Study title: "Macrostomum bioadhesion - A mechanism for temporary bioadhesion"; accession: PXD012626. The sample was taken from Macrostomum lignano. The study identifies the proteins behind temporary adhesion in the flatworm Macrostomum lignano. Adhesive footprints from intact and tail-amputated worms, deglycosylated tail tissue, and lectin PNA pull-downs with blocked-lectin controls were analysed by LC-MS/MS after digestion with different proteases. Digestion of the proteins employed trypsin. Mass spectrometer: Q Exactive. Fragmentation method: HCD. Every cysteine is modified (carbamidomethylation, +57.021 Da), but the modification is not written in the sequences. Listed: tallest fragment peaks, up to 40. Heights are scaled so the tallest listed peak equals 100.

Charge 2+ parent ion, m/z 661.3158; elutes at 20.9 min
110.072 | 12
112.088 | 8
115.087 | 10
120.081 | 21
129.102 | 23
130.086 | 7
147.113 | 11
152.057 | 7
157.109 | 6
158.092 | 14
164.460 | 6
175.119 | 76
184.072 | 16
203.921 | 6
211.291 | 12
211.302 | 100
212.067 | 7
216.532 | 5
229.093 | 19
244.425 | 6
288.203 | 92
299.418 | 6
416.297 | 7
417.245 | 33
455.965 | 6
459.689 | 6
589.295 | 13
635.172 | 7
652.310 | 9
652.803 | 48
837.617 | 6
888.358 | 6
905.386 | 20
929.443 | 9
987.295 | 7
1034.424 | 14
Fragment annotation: y(1) +R at 175.119 | y(2) +L at 288.203 | y(3) +E at 417.245 | y(5) +GD at 589.295 | b(2) +NN at 229.093 | b(8) at 905.386 | b(9) +E at 1034.424 | y(1)-H2O at 157.109 | y(1)-NH3 at 158.092 | y(8)-NH3 at 929.443 | b(2)-NH3 at 212.067 | b(8)-NH3 at 888.358 | prec-H2O^2 at 652.310 | prec-NH3^2 at 652.803 | imm. R-NH3 at 112.088 | imm. F at 120.081
Possible sequences:
1) NNFNSRGDELR (prob. 99%)
Modifications: none
Molecular formula: C53H84N20O20
Matched intensity: 60%
Cleavages seen: 5 of 10
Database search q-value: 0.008
Observed mass: 1320.617 Da
Residues the ladder does not order: F3-R6, G7-D8